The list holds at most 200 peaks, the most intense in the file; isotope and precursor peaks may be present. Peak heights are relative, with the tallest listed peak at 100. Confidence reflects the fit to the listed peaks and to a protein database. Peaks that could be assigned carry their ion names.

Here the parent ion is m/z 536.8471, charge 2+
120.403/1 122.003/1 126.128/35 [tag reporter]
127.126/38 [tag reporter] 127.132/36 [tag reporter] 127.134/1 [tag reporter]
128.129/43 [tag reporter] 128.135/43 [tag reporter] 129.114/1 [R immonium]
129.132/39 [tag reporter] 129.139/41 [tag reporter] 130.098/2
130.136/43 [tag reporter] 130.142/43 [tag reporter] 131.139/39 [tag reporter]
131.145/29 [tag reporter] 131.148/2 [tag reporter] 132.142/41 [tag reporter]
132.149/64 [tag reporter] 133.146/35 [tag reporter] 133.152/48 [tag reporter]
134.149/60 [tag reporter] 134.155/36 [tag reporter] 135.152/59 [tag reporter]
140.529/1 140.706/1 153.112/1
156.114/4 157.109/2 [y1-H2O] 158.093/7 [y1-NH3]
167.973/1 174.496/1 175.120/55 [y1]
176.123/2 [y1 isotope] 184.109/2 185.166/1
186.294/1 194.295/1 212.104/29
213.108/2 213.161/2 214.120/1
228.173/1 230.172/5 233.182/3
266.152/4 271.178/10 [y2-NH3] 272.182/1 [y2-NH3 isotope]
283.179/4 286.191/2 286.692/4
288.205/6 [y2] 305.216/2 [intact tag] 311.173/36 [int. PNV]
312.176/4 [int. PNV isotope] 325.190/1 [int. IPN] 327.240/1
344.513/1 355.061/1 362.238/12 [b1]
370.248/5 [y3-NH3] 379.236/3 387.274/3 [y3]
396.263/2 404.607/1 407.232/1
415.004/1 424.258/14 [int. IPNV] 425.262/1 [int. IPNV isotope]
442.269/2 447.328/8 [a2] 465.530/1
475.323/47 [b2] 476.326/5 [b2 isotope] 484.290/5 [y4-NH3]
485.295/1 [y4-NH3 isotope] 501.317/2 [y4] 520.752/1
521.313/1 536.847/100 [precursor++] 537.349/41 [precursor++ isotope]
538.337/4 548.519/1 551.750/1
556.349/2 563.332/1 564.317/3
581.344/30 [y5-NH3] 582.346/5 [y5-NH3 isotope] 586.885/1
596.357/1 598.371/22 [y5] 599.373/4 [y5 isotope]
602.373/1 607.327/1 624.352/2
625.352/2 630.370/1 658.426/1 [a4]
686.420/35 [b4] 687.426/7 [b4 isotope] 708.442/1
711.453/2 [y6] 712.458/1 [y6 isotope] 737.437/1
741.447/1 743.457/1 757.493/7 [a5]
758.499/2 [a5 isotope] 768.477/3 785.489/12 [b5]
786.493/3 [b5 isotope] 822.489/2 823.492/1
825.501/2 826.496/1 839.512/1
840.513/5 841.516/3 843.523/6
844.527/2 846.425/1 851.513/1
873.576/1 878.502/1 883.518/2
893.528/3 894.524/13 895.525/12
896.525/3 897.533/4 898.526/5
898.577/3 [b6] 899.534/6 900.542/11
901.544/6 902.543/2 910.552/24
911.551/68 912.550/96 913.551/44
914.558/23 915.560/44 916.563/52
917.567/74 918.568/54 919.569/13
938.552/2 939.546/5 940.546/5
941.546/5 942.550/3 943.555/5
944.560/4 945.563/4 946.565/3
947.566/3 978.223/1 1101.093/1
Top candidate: [+304.2071]-GIPNVLR
Reliability: very strong, 99%
PTMs: a TMTpro tag on the N-terminus; Bonds covered: 6 of 6; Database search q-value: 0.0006; Taxon: Mus musculus; Precursor neutral mass: 1071.680 Da; Order not fixed by the main ion series: none

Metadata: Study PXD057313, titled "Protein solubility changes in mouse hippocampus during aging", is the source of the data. Organism of origin: Mus musculus. Recorded for this sample: run type: fraction series; material: hippocampus; fraction: 1. Enzyme: trypsin. The measurements used Orbitrap Exploris 480 as the mass spectrometer and HCD for fragmentation.